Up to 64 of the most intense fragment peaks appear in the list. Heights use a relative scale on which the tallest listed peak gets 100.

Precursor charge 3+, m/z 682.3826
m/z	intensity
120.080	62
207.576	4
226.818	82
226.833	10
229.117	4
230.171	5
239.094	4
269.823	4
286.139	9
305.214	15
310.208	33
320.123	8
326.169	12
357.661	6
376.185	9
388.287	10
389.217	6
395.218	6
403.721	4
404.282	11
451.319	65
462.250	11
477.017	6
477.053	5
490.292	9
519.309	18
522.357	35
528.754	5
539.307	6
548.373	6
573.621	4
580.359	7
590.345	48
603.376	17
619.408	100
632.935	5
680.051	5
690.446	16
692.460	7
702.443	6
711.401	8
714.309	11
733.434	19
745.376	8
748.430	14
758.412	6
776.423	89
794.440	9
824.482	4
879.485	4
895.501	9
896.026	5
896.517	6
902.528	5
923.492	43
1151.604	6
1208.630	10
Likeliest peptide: [TMTpro]-VDAWFLDGFAPAK[TMTpro] [99%]
PTMs: a TMTpro tag on the N-terminus and a TMTpro tag on K13
Precursor error: -0.9 ppm
Observed mass: 2044.126 Da
What each peak is: Imm-F (120.080), internal-LD (229.117), internal-LDG (286.139), tag ion (305.214), y3²⁺ (310.208), internal-DGF (320.123), internal-FLD (376.185), b1 (404.282), y1 (451.319), b2 (519.309), y2 (522.357), b3 (590.345), y3 (619.408), y4 (690.446), a4 (748.430), b4-H2O (758.412), b4 (776.423), a5 (895.501), b5 (923.492), b7 (1151.604), b8 (1208.630)
Probable second peptide in the scan: [TMTpro]-ANLVAEMK[TMTpro]PLDILMEK[TMTpro], 4+, precursor 682.65. Ions: b2 (490.292), y2 (580.359), b3 (603.376), b4 (702.443), y3 (711.401), y4 (824.482), b6 (902.528)

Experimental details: The sample was digested using trypsin. The spectra were recorded on Orbitrap Fusion Lumos.